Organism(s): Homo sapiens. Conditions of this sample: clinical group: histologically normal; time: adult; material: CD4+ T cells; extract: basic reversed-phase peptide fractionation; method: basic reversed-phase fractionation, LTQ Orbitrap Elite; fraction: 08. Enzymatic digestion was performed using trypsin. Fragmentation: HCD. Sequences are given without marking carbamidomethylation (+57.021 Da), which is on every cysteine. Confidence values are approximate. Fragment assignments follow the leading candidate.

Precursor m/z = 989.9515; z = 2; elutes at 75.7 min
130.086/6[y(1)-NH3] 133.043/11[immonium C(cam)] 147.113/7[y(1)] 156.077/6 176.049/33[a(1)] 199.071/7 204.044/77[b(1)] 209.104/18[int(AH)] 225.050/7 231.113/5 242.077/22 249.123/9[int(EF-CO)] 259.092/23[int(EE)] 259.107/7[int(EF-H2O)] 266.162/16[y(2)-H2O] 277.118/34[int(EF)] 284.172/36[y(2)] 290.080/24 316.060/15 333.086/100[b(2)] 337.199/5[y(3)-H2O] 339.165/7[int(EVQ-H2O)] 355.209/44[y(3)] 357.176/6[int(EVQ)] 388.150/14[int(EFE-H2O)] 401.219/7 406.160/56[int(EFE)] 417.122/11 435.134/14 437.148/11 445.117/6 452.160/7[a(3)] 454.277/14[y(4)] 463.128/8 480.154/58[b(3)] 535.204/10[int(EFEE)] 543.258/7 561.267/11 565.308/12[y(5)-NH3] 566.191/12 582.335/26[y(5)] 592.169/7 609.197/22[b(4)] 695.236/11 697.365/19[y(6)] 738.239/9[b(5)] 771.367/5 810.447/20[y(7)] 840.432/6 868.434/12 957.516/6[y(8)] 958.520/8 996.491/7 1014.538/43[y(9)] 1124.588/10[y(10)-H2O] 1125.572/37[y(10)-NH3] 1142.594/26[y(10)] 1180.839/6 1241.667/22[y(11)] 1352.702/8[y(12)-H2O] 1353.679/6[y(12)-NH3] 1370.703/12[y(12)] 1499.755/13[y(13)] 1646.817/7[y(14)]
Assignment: [Carbamyl]-CEFEEVQGFLDQVAHK 99%
Modified residues: carbamylation on the N-terminus | Molecular formula: C86H127N23O29S | Theoretical neutral mass: 1977.8891 Da | Share of listed intensity explained: 79% | From protein: Large ribosomal subunit protein uL16m (MRPL16, Q9NX20) | Location: 167-182 | Precursor neutral mass: 1977.888 Da | Order taken from the database: none